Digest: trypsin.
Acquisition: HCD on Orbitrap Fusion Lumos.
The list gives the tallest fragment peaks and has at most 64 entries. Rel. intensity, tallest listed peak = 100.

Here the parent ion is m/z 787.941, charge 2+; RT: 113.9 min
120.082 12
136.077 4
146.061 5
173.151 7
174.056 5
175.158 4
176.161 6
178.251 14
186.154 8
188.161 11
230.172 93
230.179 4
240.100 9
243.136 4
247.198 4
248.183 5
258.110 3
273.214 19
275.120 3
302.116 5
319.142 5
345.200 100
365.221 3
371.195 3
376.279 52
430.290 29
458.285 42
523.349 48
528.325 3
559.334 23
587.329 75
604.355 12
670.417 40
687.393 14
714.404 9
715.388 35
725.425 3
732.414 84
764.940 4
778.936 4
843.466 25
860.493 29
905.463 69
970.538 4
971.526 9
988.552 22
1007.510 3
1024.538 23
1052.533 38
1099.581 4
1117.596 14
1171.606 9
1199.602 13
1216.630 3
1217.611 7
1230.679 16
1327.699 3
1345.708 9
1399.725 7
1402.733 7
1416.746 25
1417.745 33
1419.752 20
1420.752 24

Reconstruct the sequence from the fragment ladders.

Precursor m/z 787.941 at 2+ works out to 1573.867 Da neutral mass.

y ions read from the C-terminal end; the starting point is water plus a proton (19.018):
y1 376.279: +357.261 = K(+229.16)
y2 523.349: +147.070 = F
y3 670.417: +147.068 = F
y4 860.493: +190.076 = W(+3.99)
y5 988.552: +128.059 = Q
y6 1117.596: +129.044 = E
y7 1230.679: +113.083 = L/I
The gap from the last y ion to the whole peptide (MH+) is 344.20, which corresponds to D with the terminal +229.16

Beginning at a proton (1.007), read the b ions from the N-terminus:
b1 345.200: +344.193 = D with the terminal +229.16
b2 458.285: +113.085 = L/I
b3 587.329: +129.044 = E
b4 715.388: +128.059 = Q
b5 905.463: +190.075 = W(+3.99)
b6 1052.533: +147.070 = F
b7 1199.602: +147.069 = F
Between the last b ion and the whole peptide (MH+ - H2O): 357.26 = K(+229.16)

Peptide match (tmt)-DLEQW(kyn)FFK(tmt); calc. mass 1573.855 Da. The mass differences alone cannot distinguish L from I.

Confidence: 0.90
Assignments:
  345.20 b1
  230.17 whole tag
  587.33 b3
  905.46 b5
  376.28 y1
  523.35 y2
  458.29 b2
  670.42 y3
  1052.53 b6
  715.39 b4
  430.29 a2
  860.49 y4
  843.47 y4-NH3
  559.33 a3
  1024.54 a6
  988.55 y5
  1230.68 y7
  687.39 a4
  1117.60 y6
  1199.60 b7
  120.08 imm F
  971.53 y5-NH3
  240.10 internal EQ-H2O
  1171.61 a7
  319.14 internal QW(kyn)
  778.94 parent-H2O^2
  243.14 internal LE
  1099.58 y6-H2O
  258.11 internal EQ
  371.20 internal LEQ